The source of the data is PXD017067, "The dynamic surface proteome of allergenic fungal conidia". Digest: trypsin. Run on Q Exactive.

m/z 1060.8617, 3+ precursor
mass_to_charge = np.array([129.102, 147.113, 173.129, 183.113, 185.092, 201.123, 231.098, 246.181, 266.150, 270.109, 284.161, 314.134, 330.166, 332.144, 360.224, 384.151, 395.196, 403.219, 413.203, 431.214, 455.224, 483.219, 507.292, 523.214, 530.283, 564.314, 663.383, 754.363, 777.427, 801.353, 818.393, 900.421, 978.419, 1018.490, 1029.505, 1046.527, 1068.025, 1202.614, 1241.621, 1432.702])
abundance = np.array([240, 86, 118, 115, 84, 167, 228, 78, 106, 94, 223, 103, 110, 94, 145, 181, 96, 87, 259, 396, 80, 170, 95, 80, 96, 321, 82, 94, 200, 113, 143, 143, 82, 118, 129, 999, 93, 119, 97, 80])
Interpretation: VTTEVKSVEMHHEQLTEGVPGDNVGFNVK (prob. 0.99)
Calculated mass: 3179.5557 Da
Mass error: +2.4 ppm
Share of listed intensity explained: 88%
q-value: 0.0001
Peaks accounted for:
129.10 → y1-H2O
147.11 → y1
173.13 → a2
183.11 → b2-H2O
201.12 → b2
231.10 → int. TE
246.18 → y2
270.11 → int. PGD
284.16 → b3-H2O
314.13 → int. TTE-H2O
330.17 → int. TEV
332.14 → int. TTE
360.22 → y3
384.15 → int. PGDN
403.22 → a4
413.20 → b4-H2O
431.21 → b4
483.22 → int. PGDNV
507.29 → y4
530.28 → b5
564.31 → y5
663.38 → y6
754.36 → b13^2
777.43 → y7
818.39 → b14^2
1018.49 → b18^2
1029.51 → y10-NH3
1046.53 → y10
1068.03 → b19^2
1202.61 → y12
1241.62 → b11
1432.70 → y14